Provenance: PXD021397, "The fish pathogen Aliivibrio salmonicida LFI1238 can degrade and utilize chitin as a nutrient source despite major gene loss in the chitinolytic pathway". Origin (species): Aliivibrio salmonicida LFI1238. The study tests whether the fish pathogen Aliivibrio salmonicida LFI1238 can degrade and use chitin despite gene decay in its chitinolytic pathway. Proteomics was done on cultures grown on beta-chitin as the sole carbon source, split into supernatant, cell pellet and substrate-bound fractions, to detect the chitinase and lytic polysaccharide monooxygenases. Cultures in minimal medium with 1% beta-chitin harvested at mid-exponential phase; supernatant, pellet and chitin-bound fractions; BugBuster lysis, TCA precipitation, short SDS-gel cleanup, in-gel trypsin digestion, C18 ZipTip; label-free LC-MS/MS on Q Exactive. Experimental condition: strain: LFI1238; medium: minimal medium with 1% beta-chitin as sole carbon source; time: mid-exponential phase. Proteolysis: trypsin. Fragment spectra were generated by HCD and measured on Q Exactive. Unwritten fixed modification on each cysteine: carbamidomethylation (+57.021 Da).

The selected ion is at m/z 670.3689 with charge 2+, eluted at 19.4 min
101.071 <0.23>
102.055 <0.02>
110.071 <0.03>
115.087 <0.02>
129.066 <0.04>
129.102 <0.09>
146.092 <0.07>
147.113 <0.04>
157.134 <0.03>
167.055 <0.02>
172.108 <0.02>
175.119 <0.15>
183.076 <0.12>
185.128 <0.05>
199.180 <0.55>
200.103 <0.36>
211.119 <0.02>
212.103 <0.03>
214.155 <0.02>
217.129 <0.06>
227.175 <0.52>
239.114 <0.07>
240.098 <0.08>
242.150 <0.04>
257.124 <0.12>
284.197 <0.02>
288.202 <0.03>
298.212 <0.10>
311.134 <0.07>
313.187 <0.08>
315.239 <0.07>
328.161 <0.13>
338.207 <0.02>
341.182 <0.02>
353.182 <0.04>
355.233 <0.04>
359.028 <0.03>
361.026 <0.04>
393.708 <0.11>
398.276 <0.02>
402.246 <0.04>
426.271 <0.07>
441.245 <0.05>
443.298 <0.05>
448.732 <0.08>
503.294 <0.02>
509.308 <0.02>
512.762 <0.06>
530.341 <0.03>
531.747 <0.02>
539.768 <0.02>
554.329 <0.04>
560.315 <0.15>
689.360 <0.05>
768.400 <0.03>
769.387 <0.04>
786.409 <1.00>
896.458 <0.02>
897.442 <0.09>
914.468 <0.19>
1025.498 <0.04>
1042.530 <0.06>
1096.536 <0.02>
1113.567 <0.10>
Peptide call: LLAQQPEGTNIR
Match probability: 0.99
Chemical formula: C57H98N18O19 | Explained intensity: 79% | Taxon: Aliivibrio salmonicida | Observed mass: 1338.723 Da | Stretches of unproven order: none
Labelled peaks:
101.071 <0.23> = immonium Q
102.055 <0.02> = immonium E
110.071 <0.03> = n/a
115.087 <0.02> = n/a
129.066 <0.04> = n/a
129.102 <0.09> = n/a
146.092 <0.07> = n/a
147.113 <0.04> = n/a
157.134 <0.03> = LA-CO internal
167.055 <0.02> = n/a
172.108 <0.02> = AQ-CO internal
175.119 <0.15> = y1
183.076 <0.12> = n/a
185.128 <0.05> = LA internal
199.180 <0.55> = a2
200.103 <0.36> = AQ internal
211.119 <0.02> = n/a
212.103 <0.03> = n/a
214.155 <0.02> = n/a
217.129 <0.06> = n/a
227.175 <0.52> = b2
239.114 <0.07> = n/a
240.098 <0.08> = n/a
242.150 <0.04> = n/a
257.124 <0.12> = QQ internal
284.197 <0.02> = n/a
288.202 <0.03> = y2
298.212 <0.10> = b3
311.134 <0.07> = n/a
313.187 <0.08> = LAQ internal
315.239 <0.07> = n/a
328.161 <0.13> = AQQ internal
338.207 <0.02> = n/a
341.182 <0.02> = n/a
353.182 <0.04> = n/a
355.233 <0.04> = n/a
359.028 <0.03> = n/a
361.026 <0.04> = n/a
393.708 <0.11> = y7++
398.276 <0.02> = a4
402.246 <0.04> = y3
426.271 <0.07> = b4
441.245 <0.05> = LAQQ internal
443.298 <0.05> = n/a
448.732 <0.08> = y8-H2O++
503.294 <0.02> = y4
509.308 <0.02> = n/a
512.762 <0.06> = y9-H2O++
530.341 <0.03> = n/a
531.747 <0.02> = n/a
539.768 <0.02> = n/a
554.329 <0.04> = b5
560.315 <0.15> = y5
689.360 <0.05> = y6
768.400 <0.03> = y7-H2O
769.387 <0.04> = y7-NH3
786.409 <1.00> = y7
896.458 <0.02> = y8-H2O
897.442 <0.09> = y8-NH3
914.468 <0.19> = y8
1025.498 <0.04> = y9-NH3
1042.530 <0.06> = y9
1096.536 <0.02> = y10-NH3
1113.567 <0.10> = y10